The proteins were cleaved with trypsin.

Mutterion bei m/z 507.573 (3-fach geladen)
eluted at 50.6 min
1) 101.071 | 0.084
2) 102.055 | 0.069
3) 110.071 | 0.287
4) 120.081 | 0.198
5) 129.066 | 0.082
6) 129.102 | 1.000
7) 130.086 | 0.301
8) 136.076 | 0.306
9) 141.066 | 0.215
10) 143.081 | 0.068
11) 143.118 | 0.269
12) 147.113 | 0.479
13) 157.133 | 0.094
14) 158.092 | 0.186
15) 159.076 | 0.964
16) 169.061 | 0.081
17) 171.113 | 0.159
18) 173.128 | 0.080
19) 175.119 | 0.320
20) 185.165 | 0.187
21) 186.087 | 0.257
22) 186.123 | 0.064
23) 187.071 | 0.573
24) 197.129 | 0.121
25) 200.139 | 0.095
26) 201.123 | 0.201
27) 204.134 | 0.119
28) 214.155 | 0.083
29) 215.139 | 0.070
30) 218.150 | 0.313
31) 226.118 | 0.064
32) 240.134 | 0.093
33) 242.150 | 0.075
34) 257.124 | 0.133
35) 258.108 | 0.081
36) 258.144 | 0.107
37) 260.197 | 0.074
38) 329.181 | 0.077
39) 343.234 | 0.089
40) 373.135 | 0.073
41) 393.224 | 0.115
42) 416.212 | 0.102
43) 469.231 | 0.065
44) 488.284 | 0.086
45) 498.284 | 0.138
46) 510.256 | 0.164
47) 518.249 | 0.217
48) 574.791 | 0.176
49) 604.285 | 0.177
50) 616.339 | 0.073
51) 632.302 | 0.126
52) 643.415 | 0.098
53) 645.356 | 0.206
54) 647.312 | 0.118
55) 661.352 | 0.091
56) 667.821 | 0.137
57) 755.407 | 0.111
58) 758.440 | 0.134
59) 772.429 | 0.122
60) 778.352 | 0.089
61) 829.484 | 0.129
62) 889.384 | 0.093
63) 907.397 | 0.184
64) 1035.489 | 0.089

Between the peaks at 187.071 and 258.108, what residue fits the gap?
The spacing of 71.037 matches alanine (A), whose residue mass is 71.037.

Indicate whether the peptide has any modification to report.
None to report.

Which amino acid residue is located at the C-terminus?
K, that is, lysine.

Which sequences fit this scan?
DAADIKEMHYEAK (confidence 0.99)

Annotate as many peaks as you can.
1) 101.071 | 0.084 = n/a
2) 102.055 | 0.069 = immonium E
3) 110.071 | 0.287 = immonium H
4) 120.081 | 0.198 = n/a
5) 129.066 | 0.082 = n/a
6) 129.102 | 1.000 = y(1)-H2O
7) 130.086 | 0.301 = y(1)-NH3
8) 136.076 | 0.306 = immonium Y
9) 141.066 | 0.215 = n/a
10) 143.081 | 0.068 = internal AA
11) 143.118 | 0.269 = n/a
12) 147.113 | 0.479 = y(1)
13) 157.133 | 0.094 = n/a
14) 158.092 | 0.186 = n/a
15) 159.076 | 0.964 = a(2)
16) 169.061 | 0.081 = b(2)-H2O
17) 171.113 | 0.159 = n/a
18) 173.128 | 0.080 = n/a
19) 175.119 | 0.320 = n/a
20) 185.165 | 0.187 = n/a
21) 186.087 | 0.257 = n/a
22) 186.123 | 0.064 = n/a
23) 187.071 | 0.573 = b(2)
24) 197.129 | 0.121 = n/a
25) 200.139 | 0.095 = y(2)-H2O
26) 201.123 | 0.201 = y(2)-NH3
27) 204.134 | 0.119 = n/a
28) 214.155 | 0.083 = n/a
29) 215.139 | 0.070 = n/a
30) 218.150 | 0.313 = y(2)
31) 226.118 | 0.064 = n/a
32) 240.134 | 0.093 = internal KE-H2O
33) 242.150 | 0.075 = n/a
34) 257.124 | 0.133 = n/a
35) 258.108 | 0.081 = b(3)
36) 258.144 | 0.107 = internal KE
37) 260.197 | 0.074 = n/a
38) 329.181 | 0.077 = y(3)-H2O
39) 343.234 | 0.089 = n/a
40) 373.135 | 0.073 = b(4)
41) 393.224 | 0.115 = n/a
42) 416.212 | 0.102 = n/a
43) 469.231 | 0.065 = y(12)^3+
44) 488.284 | 0.086 = n/a
45) 498.284 | 0.138 = n/a
46) 510.256 | 0.164 = y(4)
47) 518.249 | 0.217 = y(8)^2+
48) 574.791 | 0.176 = y(9)^2+
49) 604.285 | 0.177 = n/a
50) 616.339 | 0.073 = n/a
51) 632.302 | 0.126 = y(10)^2+
52) 643.415 | 0.098 = n/a
53) 645.356 | 0.206 = n/a
54) 647.312 | 0.118 = y(5)
55) 661.352 | 0.091 = n/a
56) 667.821 | 0.137 = y(11)^2+
57) 755.407 | 0.111 = n/a
58) 758.440 | 0.134 = n/a
59) 772.429 | 0.122 = n/a
60) 778.352 | 0.089 = y(6)
61) 829.484 | 0.129 = n/a
62) 889.384 | 0.093 = y(7)-H2O
63) 907.397 | 0.184 = y(7)
64) 1035.489 | 0.089 = y(8)